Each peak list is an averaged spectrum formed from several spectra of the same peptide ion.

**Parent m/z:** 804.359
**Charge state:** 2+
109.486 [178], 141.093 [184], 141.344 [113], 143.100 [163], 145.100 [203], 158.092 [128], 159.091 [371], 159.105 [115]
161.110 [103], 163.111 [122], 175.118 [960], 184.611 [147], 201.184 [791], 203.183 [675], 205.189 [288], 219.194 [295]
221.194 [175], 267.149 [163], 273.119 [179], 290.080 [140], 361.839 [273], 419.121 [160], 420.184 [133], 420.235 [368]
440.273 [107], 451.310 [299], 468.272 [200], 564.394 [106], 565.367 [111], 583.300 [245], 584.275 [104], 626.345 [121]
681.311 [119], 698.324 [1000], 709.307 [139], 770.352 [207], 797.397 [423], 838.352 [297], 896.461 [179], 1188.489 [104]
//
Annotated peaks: 175.118 is y1 | 584.275 is y4 | 770.352 is y5 | 1188.489 is y8 | 420.235 is b1 | 709.307 is b3 | 838.352 is b4 | 158.092 is y1-NH3 | 273.119 is y2-NH3 | 420.184 is y3-NH3 | 681.311 is a3 | 419.121 is int(C[+57.0215]EE) | 159.091 is imm(W)
Peptide matches:
1) [+304.2054]-DC[+57.0215]EEWFFDR [0.99]
Calculated mass: 1606.7029 Da
Bond coverage: 5 of 8
From protein: Chloroplast stem-loop binding protein of 41 kDa a, chloroplastic (CSP41A, Q9LYA9)
Order not fixed by the main ion series: C2-E3, F6-D8

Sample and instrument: This one is from Arabidopsis thaliana. MS/MS fragmentation: HCD.